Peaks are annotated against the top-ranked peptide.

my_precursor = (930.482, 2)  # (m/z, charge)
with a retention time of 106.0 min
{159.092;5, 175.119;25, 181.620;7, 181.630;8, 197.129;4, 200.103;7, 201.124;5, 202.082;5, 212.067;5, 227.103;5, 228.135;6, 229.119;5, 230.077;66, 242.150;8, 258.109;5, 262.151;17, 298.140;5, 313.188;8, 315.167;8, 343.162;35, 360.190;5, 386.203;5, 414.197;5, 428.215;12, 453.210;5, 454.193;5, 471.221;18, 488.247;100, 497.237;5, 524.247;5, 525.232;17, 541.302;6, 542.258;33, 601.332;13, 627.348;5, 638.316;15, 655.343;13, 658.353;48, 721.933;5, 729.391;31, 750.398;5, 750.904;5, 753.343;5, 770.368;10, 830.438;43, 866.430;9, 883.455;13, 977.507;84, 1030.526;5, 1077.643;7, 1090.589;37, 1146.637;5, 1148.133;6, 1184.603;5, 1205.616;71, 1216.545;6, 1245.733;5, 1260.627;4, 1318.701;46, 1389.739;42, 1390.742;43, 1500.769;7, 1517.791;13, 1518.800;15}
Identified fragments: 175.119 -> y1 | 262.151 -> y2 | 488.247 -> y4 | 601.332 -> y5 | 658.353 -> y6 | 729.391 -> y7 | 830.438 -> y8 | 977.507 -> y9 | 1090.589 -> y10 | 1205.616 -> y11 | 1318.701 -> y12 | 1389.739 -> y13 | 1517.791 -> y14 | 230.077 -> b2 | 343.162 -> b3 | 471.221 -> b4 | 542.258 -> b5 | 655.343 -> b6 | 770.368 -> b7 | 883.455 -> b8 | 1030.526 -> b9 | 1500.769 -> y14-NH3 | 750.398 -> y14-H2O^2+ | 212.067 -> b2-H2O | 453.210 -> b4-H2O | 454.193 -> b4-NH3 | 524.247 -> b5-H2O | 525.232 -> b5-NH3 | 638.316 -> b6-NH3 | 753.343 -> b7-NH3 | 866.430 -> b8-NH3 | 1184.603 -> b11-H2O | 202.082 -> a2 | 315.167 -> a3 | 627.348 -> a6 | 200.103 -> int(QA) | 201.124 -> int(LD-CO) | 227.103 -> int(PE) | 228.135 -> int(NI) | 229.119 -> int(LD) | 242.150 -> int(IQ) | 313.188 -> int(IQA) | 428.215 -> int(QALD) | 750.904 -> y14-H2O^2+ 13C | 1390.742 -> y13 13C | 1518.800 -> y14 13C
Matches:
1) DNIQALDIFTAGLPESR - 99%
Modifications: none; Formula: C81H130N22O28; Monoisotopic mass: 1858.9425 Da; Share of listed intensity explained: 91%; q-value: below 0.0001; Taxon: Cricetulus griseus; Observed mass: 1858.949 Da

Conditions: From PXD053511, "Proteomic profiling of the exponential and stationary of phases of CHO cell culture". Source species: Cricetulus griseus. The sample: strain: CHO-K1GS (non-antibody producing); material: cell pellet; medium: CD FortiCHO with 4 mM L-glutamine; treatment: cycloheximide before harvest; dose: 100 µg/ml for 5 min; time: 96 h (exponential phase). The proteins were cleaved with trypsin. MS2 spectra: HCD, acquired on Orbitrap Eclipse.